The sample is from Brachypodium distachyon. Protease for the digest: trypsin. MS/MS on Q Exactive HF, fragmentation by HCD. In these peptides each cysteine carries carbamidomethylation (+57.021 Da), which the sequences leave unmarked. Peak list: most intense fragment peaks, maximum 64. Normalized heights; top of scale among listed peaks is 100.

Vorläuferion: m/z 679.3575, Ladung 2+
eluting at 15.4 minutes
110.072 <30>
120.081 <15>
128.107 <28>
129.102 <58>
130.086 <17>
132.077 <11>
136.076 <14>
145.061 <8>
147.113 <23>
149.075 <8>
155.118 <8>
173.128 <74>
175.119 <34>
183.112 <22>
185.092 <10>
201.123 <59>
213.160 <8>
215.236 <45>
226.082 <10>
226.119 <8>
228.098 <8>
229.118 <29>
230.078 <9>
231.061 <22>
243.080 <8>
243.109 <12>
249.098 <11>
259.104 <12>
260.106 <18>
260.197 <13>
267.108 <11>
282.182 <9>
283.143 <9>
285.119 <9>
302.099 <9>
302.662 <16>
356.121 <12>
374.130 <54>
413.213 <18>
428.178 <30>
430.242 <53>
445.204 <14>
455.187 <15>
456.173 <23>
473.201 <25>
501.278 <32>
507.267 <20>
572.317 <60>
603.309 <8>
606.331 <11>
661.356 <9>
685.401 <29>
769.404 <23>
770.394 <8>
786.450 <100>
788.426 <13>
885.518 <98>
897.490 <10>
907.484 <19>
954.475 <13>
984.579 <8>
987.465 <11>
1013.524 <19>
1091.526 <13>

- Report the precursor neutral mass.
  1356.700 Da, the result of (m/z minus 1.00728) times 2.

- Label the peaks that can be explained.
    175.12 y1
  430.24 y4
  501.28 y5
  572.32 y6
  685.40 y7
  786.45 y8
  885.52 y9
  984.58 y10
  145.06 b2
  259.10 b3
  374.13 b4
  473.20 b5
  413.21 y4-NH3
  356.12 b4-H2O
  455.19 b5-H2O
  456.17 b5-NH3
  445.20 a5
  173.13 VT-CO internal
  183.11 VT-H2O internal
  201.12 VT internal
  226.12 APG internal
  230.08 ND internal

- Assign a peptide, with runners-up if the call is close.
  SGNDVVTLAAPGTR (prob. 99%)

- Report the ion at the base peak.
  The peak at m/z 786.450 comes from y8, that is, the last 8 residues (TLAAPGTR), charge 1+.

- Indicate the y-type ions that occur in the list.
  y1, y4, y5, y6, y7, y8, y9 and y10.